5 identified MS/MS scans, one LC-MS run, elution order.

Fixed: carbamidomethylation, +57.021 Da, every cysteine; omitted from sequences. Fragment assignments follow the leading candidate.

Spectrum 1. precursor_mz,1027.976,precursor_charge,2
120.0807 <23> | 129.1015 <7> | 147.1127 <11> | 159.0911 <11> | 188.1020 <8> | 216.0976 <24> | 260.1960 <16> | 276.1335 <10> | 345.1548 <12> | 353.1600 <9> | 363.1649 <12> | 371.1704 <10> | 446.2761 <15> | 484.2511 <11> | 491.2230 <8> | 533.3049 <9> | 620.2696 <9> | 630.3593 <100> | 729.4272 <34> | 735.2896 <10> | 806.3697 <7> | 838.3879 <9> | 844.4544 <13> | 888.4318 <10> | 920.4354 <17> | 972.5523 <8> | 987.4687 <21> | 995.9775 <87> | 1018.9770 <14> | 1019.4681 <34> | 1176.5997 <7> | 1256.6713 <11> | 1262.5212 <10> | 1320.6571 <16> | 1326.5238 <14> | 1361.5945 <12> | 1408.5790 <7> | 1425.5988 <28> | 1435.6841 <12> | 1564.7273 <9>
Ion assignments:
m/z 147.1127: y1
m/z 260.1960: y2
m/z 446.2761: y3
m/z 533.3049: y4
m/z 630.3593: y5
m/z 729.4272: y6
m/z 844.4544: y7
m/z 972.5523: y8
m/z 1176.5997: y10
m/z 1320.6571: y12
m/z 1435.6841: y13
m/z 1564.7273: y14
m/z 920.4354: y16^2
m/z 216.0976: b2
m/z 363.1649: b3
m/z 491.2230: b4
m/z 620.2696: b5
m/z 735.2896: b6
m/z 1326.5238: b12
m/z 1425.5988: b13
m/z 129.1015: y1-H2O
m/z 838.3879: y15-NH3^2
m/z 888.4318: y16-CH4SO^2
m/z 345.1548: b3-H2O
m/z 1262.5212: b12-CH4SO
m/z 1361.5945: b13-CH4SO
m/z 188.1020: a2
m/z 995.9775: precursor-CH4SO^2
m/z 1018.9770: precursor-H2O^2
m/z 1019.4681: precursor-NH3^2
m/z 276.1335: int(FQ)
m/z 353.1600: int(PSW-H2O)
m/z 371.1704: int(PSW)
m/z 484.2511: int(PSWL)
m/z 120.0807: imm. F
m/z 159.0911: imm. W
Candidate peptides:
  NTFQEDGSGM[+15.9949]KDVPSWLK [confident, 99%]
Calculated mass: 2053.9415 Da
Matched intensity: 93%
Protein: Protein Smaug homolog 2 (SAMD4B, Q5PRF9)
Organism: Homo sapiens

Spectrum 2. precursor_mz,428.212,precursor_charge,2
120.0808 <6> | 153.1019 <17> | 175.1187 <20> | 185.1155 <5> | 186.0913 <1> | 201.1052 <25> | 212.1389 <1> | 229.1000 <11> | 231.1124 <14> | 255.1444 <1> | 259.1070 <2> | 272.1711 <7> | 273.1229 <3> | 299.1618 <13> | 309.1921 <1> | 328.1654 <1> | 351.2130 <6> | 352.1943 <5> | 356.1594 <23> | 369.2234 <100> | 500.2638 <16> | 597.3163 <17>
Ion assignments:
m/z 175.1187: y1
m/z 272.1711: y2
m/z 369.2234: y3
m/z 500.2638: y4
m/z 597.3163: y5
m/z 299.1618: y5^2
m/z 259.1070: b2
m/z 356.1594: b3
m/z 255.1444: y2-NH3
m/z 351.2130: y3-H2O
m/z 352.1943: y3-NH3
m/z 231.1124: a2
m/z 328.1654: a3
m/z 201.1052: int(PM-CO)
m/z 229.1000: int(PM)
m/z 120.0808: imm. F
Candidate peptides:
  [-17.0265]-QFPMPPR [confident, 99%]
Calculated mass: 854.4109 Da
Matched intensity: 90%
Protein: Protein Smaug homolog 2 (SAMD4B, Q5PRF9)
Organism: Homo sapiens

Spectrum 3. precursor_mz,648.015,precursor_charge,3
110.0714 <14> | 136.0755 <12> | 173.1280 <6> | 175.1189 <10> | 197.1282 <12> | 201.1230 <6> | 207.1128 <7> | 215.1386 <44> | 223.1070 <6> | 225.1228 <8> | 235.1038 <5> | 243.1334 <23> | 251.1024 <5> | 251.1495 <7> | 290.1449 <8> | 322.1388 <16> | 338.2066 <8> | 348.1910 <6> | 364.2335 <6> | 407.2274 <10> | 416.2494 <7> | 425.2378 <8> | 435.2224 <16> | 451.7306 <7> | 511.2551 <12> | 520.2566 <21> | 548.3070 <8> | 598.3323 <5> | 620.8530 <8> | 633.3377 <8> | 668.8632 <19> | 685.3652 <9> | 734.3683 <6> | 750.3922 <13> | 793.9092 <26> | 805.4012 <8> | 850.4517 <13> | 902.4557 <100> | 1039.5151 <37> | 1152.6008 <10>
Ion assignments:
m/z 175.1189: y1
m/z 290.1449: y2
m/z 734.3683: y6
m/z 805.4012: y7
m/z 902.4557: y8
m/z 451.7306: y8^2
m/z 1039.5151: y9
m/z 520.2566: y9^2
m/z 1152.6008: y10
m/z 633.3377: y11^2
m/z 668.8632: y12^2
m/z 750.3922: y13^2
m/z 793.9092: y14^2
m/z 850.4517: y15^2
m/z 243.1334: b2
m/z 511.2551: y9-H2O^2
m/z 225.1228: b2-H2O
m/z 338.2066: b3-H2O
m/z 425.2378: b4-H2O
m/z 215.1386: a2
m/z 173.1280: int(LS-CO)
m/z 201.1230: int(LS)
m/z 223.1070: int(SY-CO)
m/z 251.1024: int(SY)
m/z 251.1495: int(IH)
m/z 322.1388: int(SYA)
m/z 348.1910: int(YAL)
m/z 364.2335: int(LIH)
m/z 435.2224: int(LSYA)
m/z 110.0714: imm. H
m/z 136.0755: imm. Y
Candidate peptides:
  Q[+0.9840]LLSYALIHPATTLEDR [confident, 98%]
Calculated mass: 1941.0207 Da
Matched intensity: 87%
Protein: Protein Smaug homolog 2 (SAMD4B, Q5PRF9)
Organism: Homo sapiens

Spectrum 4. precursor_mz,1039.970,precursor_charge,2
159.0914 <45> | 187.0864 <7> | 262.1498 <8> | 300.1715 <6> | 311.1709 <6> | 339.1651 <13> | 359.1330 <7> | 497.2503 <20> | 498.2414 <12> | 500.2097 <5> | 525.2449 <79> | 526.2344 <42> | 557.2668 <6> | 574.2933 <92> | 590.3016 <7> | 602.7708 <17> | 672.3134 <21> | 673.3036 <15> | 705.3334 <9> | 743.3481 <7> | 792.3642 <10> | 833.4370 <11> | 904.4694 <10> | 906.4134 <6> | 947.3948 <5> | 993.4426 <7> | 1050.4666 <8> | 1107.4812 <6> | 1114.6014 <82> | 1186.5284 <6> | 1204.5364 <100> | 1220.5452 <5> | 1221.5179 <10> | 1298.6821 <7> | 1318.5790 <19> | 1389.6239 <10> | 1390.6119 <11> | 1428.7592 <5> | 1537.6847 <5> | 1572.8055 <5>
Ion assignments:
m/z 262.1498: y2
m/z 574.2933: y5
m/z 705.3334: y6
m/z 792.3642: y7
m/z 906.4134: y8
m/z 993.4426: y9
m/z 1050.4666: y10
m/z 1107.4812: y11
m/z 1204.5364: y12
m/z 602.7708: y12^2
m/z 1318.5790: y13
m/z 1389.6239: y14
m/z 557.2668: y5-NH3
m/z 1186.5284: y12-H2O
m/z 339.1651: b3-H2O
m/z 525.2449: b4-H2O
m/z 526.2344: b4-NH3
m/z 672.3134: b5-H2O
m/z 673.3036: b5-NH3
m/z 743.3481: b6-H2O
m/z 300.1715: int(LW)
m/z 500.2097: int(PGGSNS)
m/z 159.0914: imm. W
Candidate peptides:
  QN[+0.9840]LWFANPGGSNSMPSQSR [fairly confident, 90%]
  Q[+0.9840]NLWFANPGGSNSMPSQSR [doubtful, 5%]
Too few site-determining ions to place the modification firmly.
Calculated mass: 2077.9276 Da
Matched intensity: 71%
Protein: Protein Smaug homolog 2 (SAMD4B, Q5PRF9)
Organism: Homo sapiens

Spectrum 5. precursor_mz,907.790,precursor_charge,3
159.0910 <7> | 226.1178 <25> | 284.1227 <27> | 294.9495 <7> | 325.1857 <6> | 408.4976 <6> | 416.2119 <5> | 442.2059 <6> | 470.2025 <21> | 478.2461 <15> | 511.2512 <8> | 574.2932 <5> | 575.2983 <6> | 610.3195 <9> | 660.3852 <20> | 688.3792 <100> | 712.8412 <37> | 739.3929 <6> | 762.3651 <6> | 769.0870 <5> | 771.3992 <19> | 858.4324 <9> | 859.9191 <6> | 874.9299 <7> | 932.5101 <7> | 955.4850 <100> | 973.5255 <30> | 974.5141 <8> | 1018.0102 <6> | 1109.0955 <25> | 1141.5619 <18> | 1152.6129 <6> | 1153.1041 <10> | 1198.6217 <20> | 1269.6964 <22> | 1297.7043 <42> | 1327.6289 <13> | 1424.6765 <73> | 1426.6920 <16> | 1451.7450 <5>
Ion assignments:
m/z 771.3992: y7
m/z 858.4324: y8
m/z 955.4850: y9
m/z 478.2461: y9^2
m/z 1141.5619: y10
m/z 1327.6289: y12
m/z 1424.6765: y13
m/z 712.8412: y13^2
m/z 874.9299: y16^2
m/z 575.2983: b5
m/z 688.3792: b6
m/z 1198.6217: b11
m/z 1297.7043: b12
m/z 660.3852: a6
m/z 1269.6964: a12
m/z 226.1178: int(PQ)
m/z 284.1227: int(PGE)
m/z 325.1857: int(PQV)
m/z 470.2025: int(PGEW)
m/z 511.2512: int(PTSPQ)
m/z 610.3195: int(PTSPQV)
m/z 159.0910: imm. W
Candidate peptides:
  RSMSLIPTSPQVPGEWPSPEELGAR [fairly confident, 90%]
Calculated mass: 2720.3592 Da
Matched intensity: 78%
Protein: Protein Smaug homolog 2 (SAMD4B, Q5PRF9)
Organism: Homo sapiens

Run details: The sample was taken from Homo sapiens. Digested with trypsin. The technique used to fragment the peptides was HCD.